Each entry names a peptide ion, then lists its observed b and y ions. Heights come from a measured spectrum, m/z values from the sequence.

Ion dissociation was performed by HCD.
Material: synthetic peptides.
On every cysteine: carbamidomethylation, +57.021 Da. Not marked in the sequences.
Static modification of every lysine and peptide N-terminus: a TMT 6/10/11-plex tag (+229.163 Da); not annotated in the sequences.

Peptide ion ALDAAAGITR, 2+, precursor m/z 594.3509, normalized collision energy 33
175.119	48	y1
276.167	4	y2
301.207	40	b1
414.291	17	b2
446.272	4	y4
517.309	7	y5
529.318	98	b3
588.346	10	y6
600.355	20	b4
659.383	100	y7
671.393	34	b5
742.430	23	b6
774.410	26	y8
799.451	85	b7
887.495	35	y9
912.535	28	b8
1013.583	18	b9

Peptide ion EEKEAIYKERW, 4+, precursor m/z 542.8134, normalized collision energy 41
205.097	9	y1
359.213	25	b1
361.198	26	y2
423.260	28	b3 2+
487.782	100	b4 2+
490.241	6	y3
523.300	95	b5 2+
560.338	31	b8 3+
560.999	12	y9 3+
562.327	7	y6 2+
579.842	51	b6 2+
597.845	18	y7 2+
603.352	79	b9 3+
604.014	31	y10 3+
661.374	22	b7 2+
662.367	11	y8 2+
974.556	7	b4
1010.562	14	y5
1194.683	7	y7
1323.726	8	y8

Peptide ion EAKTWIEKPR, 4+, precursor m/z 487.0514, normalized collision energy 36
175.119	45	y1
272.172	29	y2
315.218	50	y3 2+
359.213	16	b1
379.740	4	y4 2+
394.258	19	b3 2+
430.250	4	b2
436.282	9	y5 2+
444.781	43	b4 2+
505.985	6	y8 3+
529.321	11	y6 2+
529.664	29	y9 3+
537.821	50	b5 2+
558.678	100	b8 3+
579.845	9	y7 2+
591.029	39	b9 3+
594.363	24	b6 2+
629.430	3	y3
658.884	45	b7 2+
758.472	15	y4
871.556	8	y5
1057.636	6	y6
1074.635	2	b5
1158.683	6	y7

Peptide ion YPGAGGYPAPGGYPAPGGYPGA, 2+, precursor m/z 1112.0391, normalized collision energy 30
147.076	1	y2
244.129	100	y3
393.234	20	b1
407.193	11	y4
490.286	2	b2
547.308	2	b3
618.288	68	y7
675.366	4	b5
689.325	3	y8
732.388	11	b6
786.378	28	y9
895.451	56	b7
949.441	3	y10
992.504	4	b8
1063.541	54	b9
1160.537	8	y13
1217.615	3	b11
1274.637	11	b12
1328.627	3	y15
1437.700	32	b13
1605.790	13	b15
1816.886	1	b18
1979.949	1	b19

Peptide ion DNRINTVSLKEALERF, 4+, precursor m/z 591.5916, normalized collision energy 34
308.174	12	b3 2+
345.197	62	b1
577.005	25	b11 3+
600.684	25	b12 3+
638.379	25	b13 3+
661.388	38	y9 2+
673.723	100	y15 3+
681.393	50	b14 3+

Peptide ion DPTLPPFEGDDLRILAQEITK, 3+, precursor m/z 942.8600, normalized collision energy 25
345.197	55	b1
376.276	9	y1
477.323	5	y2
543.298	2	b3
590.407	5	y3
650.911	3	y9 2+
656.382	42	b4
707.453	100	y10 2+
719.450	2	y4
753.434	2	b5
764.967	23	y11 2+
841.933	3	b13 2+
847.509	4	y5
850.991	11	y13 2+
915.512	2	y14 2+
990.536	3	b16 2+
1037.573	3	y16 2+
1086.099	58	y17 2+
1119.086	6	b18 2+
1126.598	6	b8
1142.641	4	y18 2+
1144.714	2	y8
1193.165	2	y19 2+
1226.152	4	b20 2+
1241.691	66	y20 2+
1298.647	8	b10
1413.674	28	b11

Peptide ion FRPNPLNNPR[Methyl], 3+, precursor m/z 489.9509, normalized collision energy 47
189.135	100	y1
267.173	23	b2 2+
286.187	88	y2
314.182	2	y5 2+
362.709	7	y6 2+
372.721	70	b4 2+
377.239	91	b1
400.230	26	y3
421.248	57	b5 2+
477.790	35	b6 2+
514.273	98	y4
533.340	10	b2
534.811	60	b7 2+
546.307	2	y9 2+
591.833	11	b8 2+
627.357	43	y5
630.393	11	b3
724.410	52	y6
744.435	14	b4
838.453	10	y7
841.488	4	b5
935.506	26	y8
1068.615	5	b7

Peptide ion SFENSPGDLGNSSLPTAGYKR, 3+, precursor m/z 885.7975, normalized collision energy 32
175.119	25	y1
317.202	12	b1
464.271	12	b2
511.303	56	y7 2+
567.845	12	y8 2+
593.313	25	b3
611.361	6	y9 2+
654.877	12	y10 2+
707.356	25	b4
711.899	6	y11 2+
740.409	12	y12 2+
752.462	6	y4
794.388	62	b5
796.952	75	y13 2+
823.499	6	y5
854.465	19	y14 2+
924.546	6	y6
931.502	44	y16 2+
975.018	12	y17 2+
1021.599	100	y7
1032.040	12	y18 2+
1063.489	69	b8
1096.561	6	y19 2+
1134.683	12	y8
1176.573	19	b9
1221.715	12	y9
1233.595	12	b10
1241.137	19	b20 2+
1308.747	6	y10
1479.812	12	y12
1521.702	6	b13
1634.786	6	b14